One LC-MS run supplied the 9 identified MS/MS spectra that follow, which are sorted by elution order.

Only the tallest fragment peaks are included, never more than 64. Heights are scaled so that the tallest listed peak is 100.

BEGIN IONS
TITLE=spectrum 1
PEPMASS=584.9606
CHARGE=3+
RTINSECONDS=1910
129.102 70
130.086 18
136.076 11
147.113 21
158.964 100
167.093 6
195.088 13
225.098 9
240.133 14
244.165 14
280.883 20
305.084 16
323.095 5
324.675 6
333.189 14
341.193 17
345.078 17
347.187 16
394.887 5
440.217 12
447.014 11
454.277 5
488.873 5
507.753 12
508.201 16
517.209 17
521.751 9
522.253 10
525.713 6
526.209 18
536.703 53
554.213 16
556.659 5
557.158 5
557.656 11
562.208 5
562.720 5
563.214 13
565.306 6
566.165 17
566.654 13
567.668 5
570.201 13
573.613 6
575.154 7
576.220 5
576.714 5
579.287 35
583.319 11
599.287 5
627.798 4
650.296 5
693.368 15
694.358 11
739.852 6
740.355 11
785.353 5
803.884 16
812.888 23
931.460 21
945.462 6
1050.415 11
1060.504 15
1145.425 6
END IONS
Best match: KEQLGHEGYQEIGHK
Confidence in the match: secure, 99%
Modifications: none
Error: +0.5 ppm
Taxon: Arabidopsis thaliana
Order not shown by the fragments: E2-L4, G13-H14
Matched peaks:
129.102,y1-H2O
130.086,y1-NH3
136.076,Imm-Y
147.113,y1
240.133,b2-H2O
341.193,y3
347.187,b6++
440.217,b8++
454.277,y4
521.751,b9++
522.253,b9++ isotope
565.306,y5-H2O
579.287,precursor-NH3+++
583.319,y5
599.287,y10++
627.798,y11++
650.296,b11++
693.368,b6
694.358,y6-NH3
739.852,y13-NH3++
803.884,b14++
812.888,y14++
931.460,y8
1060.504,y9

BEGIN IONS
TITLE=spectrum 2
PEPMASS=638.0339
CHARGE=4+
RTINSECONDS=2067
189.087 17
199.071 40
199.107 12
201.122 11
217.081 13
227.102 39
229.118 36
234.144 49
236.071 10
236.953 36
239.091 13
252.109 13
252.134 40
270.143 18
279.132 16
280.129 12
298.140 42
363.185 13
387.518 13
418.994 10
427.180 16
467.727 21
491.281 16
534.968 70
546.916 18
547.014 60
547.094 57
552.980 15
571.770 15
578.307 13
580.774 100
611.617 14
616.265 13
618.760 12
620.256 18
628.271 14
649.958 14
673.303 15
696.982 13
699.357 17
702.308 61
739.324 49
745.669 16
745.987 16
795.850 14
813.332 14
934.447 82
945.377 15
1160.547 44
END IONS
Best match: ESVESADNKDAENPEGEQEKESK
Confidence in the match: probable, 90%
Modifications: none
Error: +0.6 ppm
Order not shown by the fragments: E1-S2, V3-S5, A6-N13, P14-E15, G16-E19, S22-K23
Matched peaks:
189.087,a2
199.071,b2-H2O
199.107,int(PE-CO)
201.122,int(VE-CO)
217.081,b2
227.102,int(PE)
229.118,int(VE)
234.144,y2
298.140,b3-H2O
363.185,y3
387.518,y10+++
427.180,b4-H2O
467.727,y8++
491.281,y4
571.770,y10-H2O++
580.774,y10++
673.303,y18+++
934.447,y8
1160.547,y10

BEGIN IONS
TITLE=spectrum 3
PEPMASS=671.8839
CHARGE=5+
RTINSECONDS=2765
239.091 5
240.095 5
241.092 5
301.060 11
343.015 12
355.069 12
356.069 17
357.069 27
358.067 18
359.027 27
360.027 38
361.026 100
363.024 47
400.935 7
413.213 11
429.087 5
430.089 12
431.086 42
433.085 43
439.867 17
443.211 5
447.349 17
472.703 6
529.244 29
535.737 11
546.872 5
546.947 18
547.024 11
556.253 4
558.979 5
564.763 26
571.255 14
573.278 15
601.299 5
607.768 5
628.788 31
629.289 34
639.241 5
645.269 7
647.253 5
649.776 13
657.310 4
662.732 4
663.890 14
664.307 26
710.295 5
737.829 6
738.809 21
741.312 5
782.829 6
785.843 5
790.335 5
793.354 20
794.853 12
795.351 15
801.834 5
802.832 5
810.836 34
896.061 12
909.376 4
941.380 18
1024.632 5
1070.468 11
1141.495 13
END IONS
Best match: LPGHHDQSGQAQAM[Oxidation]GGM[Oxidation]GSGYDAGGYGGEHHEK
Confidence in the match: probable, 90%
Modifications: oxidation on M14 and oxidation on M17
Error: +0.8 ppm
Taxon: Arabidopsis thaliana
Order not shown by the fragments: L1-D6, Q7-Q10, G18-S19, Y21-D22, G24-Y26, G27-H30, H31-K33
Matched peaks:
413.213,y3
443.211,b13+++
529.244,b10++
535.737,y10++
556.253,b11-NH3++
564.763,b11++
571.255,y11++
628.788,b12++
629.289,b12++ isotope
657.310,b6
664.307,b13++
710.295,y13++
737.829,b14++
738.809,y14++
785.843,b16-H2O++
793.354,y7
794.853,b16++
795.351,b16++ isotope
801.834,y16-H2O++
810.836,y16++
909.376,y19-CH4SO++
941.380,y19++
1070.468,y10
1141.495,y11

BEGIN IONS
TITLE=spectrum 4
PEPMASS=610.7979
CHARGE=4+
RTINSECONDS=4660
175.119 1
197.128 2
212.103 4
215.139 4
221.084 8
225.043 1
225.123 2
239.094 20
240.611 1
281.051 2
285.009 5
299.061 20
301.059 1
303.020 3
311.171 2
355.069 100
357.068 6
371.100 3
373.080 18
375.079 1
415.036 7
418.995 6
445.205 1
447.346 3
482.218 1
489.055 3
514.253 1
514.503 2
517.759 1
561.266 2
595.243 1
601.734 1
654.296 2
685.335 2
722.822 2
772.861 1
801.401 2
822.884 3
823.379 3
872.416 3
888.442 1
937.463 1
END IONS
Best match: ELGSPNVVTVHADVSKPDDC[+45.9877]RR
Confidence in the match: probable, 90%
Taxon: Arabidopsis thaliana
Matched peaks:
175.119,y1
215.139,a2
225.123,b2-H2O
240.611,y3++
482.218,y12+++
561.266,y9++
595.243,y4
654.296,y11++
685.335,y18+++
722.822,y12++
822.884,y14++
823.379,y14++ isotope
872.416,y15++

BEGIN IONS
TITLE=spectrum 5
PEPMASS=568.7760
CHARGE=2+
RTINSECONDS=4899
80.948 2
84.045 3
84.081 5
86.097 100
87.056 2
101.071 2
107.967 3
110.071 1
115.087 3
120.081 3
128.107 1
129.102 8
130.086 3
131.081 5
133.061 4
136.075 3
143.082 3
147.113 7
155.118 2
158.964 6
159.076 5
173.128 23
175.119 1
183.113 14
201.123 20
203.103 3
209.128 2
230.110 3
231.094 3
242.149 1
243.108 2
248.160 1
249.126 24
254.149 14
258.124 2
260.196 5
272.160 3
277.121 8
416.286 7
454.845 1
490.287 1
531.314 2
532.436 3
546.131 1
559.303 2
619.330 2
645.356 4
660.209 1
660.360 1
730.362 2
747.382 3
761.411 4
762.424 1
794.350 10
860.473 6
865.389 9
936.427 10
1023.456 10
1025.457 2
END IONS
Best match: ISAAC[+45.9877]NDGVLK
Confidence in the match: probable, 90%
Taxon: Arabidopsis thaliana
Matched peaks:
84.081,Imm-K-NH3
86.097,Imm-L/I
87.056,Imm-N
115.087,int(AA-CO)
129.102,y1-H2O
130.086,y1-NH3
131.081,int(SA-CO)
143.082,int(AA)
147.113,y1
159.076,int(SA)
173.128,a2
183.113,b2-H2O
201.123,b2
254.149,b3-H2O
260.196,y2
272.160,b3
416.286,y4
531.314,y5
645.356,y6
794.350,y7
865.389,y8
936.427,y9
1023.456,y10

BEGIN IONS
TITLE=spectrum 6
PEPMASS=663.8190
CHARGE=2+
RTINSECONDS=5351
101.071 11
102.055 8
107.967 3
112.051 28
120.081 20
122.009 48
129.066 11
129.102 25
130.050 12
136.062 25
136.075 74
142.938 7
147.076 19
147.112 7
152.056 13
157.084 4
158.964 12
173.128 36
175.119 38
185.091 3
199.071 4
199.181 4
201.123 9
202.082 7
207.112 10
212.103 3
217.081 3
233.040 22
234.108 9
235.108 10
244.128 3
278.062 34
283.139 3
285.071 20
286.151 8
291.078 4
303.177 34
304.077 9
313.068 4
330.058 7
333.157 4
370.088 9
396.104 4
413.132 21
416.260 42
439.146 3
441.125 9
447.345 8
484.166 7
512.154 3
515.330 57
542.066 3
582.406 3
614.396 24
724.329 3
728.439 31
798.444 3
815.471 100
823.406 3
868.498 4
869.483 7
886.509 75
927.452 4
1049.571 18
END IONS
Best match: AGC[+45.9877]YASNVVIQR
Confidence in the match: probable, 90%
Matched peaks:
101.071,a2
129.066,b2
136.075,Imm-Y
175.119,y1
202.082,int(SN)
207.112,int(YA-CO)
235.108,int(YA)
278.062,b3
285.071,int(C[+45.9877]Y-CO)
286.151,y2-NH3
303.177,y2
313.068,int(C[+45.9877]Y)
370.088,int(GC[+45.9877]Y)
413.132,a4
416.260,y3
441.125,b4
515.330,y4
614.396,y5
728.439,y6
798.444,y7-NH3
815.471,y7
868.498,y8-H2O
869.483,y8-NH3
886.509,y8
1049.571,y9

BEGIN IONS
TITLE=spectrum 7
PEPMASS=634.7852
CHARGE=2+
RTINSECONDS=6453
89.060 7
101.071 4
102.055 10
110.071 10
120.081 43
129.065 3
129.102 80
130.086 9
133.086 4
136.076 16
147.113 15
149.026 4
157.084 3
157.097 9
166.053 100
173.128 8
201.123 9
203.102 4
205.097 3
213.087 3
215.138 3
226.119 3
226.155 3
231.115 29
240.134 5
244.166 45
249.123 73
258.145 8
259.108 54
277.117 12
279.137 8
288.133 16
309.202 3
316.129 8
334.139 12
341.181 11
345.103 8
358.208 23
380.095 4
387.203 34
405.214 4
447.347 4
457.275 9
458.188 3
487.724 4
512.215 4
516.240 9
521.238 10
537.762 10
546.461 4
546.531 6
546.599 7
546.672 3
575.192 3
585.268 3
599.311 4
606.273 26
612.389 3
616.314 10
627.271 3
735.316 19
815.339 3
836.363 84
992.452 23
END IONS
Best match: EFGVTEC[+45.9877]VNPK
Confidence in the match: probable, 90%
Matched peaks:
102.055,a1
120.081,Imm-F
129.102,y1-H2O
130.086,y1-NH3
147.113,y1
157.097,int(GV)
173.128,int(VT-CO)
201.123,int(VT)
205.097,int(FG)
226.155,y2-H2O
240.134,int(GVT-H2O)
244.166,y2
249.123,a2
258.145,int(GVT)
259.108,b2-H2O
277.117,b2
316.129,b3-H2O
334.139,b3
341.181,y3-NH3
358.208,y3
380.095,int(TEC[+45.9877])
405.214,int(FGVT)
457.275,y4
487.724,y9-H2O++
516.240,b5-H2O
606.273,y5
735.316,y6
836.363,y7
992.452,y9

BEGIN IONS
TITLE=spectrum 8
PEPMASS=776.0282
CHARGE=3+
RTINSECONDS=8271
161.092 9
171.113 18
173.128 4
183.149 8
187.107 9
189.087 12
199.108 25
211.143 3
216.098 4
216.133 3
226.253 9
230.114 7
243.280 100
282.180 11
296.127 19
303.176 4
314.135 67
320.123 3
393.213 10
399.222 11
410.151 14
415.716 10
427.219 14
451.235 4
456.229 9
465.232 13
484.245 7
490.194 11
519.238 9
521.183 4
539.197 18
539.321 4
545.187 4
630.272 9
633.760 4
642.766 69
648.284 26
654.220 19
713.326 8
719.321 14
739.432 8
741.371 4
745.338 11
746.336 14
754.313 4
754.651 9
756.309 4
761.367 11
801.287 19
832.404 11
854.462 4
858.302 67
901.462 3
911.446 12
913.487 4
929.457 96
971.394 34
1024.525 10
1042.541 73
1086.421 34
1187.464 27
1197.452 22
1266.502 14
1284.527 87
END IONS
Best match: TSDSKEPIAIPTDLGFDENC[+45.9877]K
Confidence in the match: probable, 90%
Matched peaks:
161.092,a2
171.113,int(LG)
183.149,int(PI-CO)
189.087,b2
199.108,int(PT)
211.143,int(PI)
216.133,int(SK)
282.180,int(PIA)
314.135,int(PTD)
320.123,int(GFD)
410.151,y3
427.219,int(IPTD)
456.229,b9-H2O++
465.232,b9++
519.238,b5
521.183,y4-H2O
539.197,y4
630.272,b6-H2O
633.760,y11-H2O++
642.766,y11++
648.284,b6
654.220,y5
713.326,y19+++
745.338,b7
801.287,y6
858.302,y7
901.462,a9
911.446,b9-H2O
929.457,b9
971.394,y8
1024.525,b10-H2O
1042.541,b10
1086.421,y9
1187.464,y10
1266.502,y11-H2O
1284.527,y11

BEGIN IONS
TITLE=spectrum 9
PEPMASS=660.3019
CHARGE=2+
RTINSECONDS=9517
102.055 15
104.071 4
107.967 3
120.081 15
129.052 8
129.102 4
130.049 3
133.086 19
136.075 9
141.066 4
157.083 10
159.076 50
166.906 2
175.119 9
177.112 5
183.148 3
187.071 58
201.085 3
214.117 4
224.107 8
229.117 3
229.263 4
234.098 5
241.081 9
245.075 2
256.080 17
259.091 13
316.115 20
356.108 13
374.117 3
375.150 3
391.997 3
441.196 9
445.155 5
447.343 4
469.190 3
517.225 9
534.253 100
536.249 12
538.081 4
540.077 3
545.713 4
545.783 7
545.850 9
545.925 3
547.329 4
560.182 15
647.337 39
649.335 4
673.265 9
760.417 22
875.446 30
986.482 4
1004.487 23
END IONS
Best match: DAEEDIIPIC[+45.9877]R
Confidence in the match: probable, 90%
Matched peaks:
102.055,Imm-E
159.076,a2
175.119,y1
187.071,b2
201.085,int(AE)
229.117,int(DI)
241.081,int(EE-H2O)
245.075,int(ED)
259.091,int(EE)
316.115,b3
356.108,int(EED-H2O)
374.117,int(EED)
445.155,b4
517.225,y4-NH3
534.253,y4
560.182,b5
647.337,y5
673.265,b6
760.417,y6
875.446,y7
986.482,y8-H2O
1004.487,y8

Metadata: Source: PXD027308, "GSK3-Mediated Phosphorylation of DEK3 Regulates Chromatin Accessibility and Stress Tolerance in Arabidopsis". Sample: Arabidopsis thaliana. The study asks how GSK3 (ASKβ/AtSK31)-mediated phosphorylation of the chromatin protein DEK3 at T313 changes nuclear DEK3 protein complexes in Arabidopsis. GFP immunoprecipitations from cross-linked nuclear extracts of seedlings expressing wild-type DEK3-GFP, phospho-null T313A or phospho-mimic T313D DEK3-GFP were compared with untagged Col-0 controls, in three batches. Sample conditions: material: seedling nuclei; time: 10 days old; genotype: DEK3 T313D-GFP (phospho-mimic); treatment: GFP immunoprecipitation; extract: anti-GFP pull-down of cross-linked nuclear extract. Proteolysis: trypsin. Setup: Q Exactive, HCD.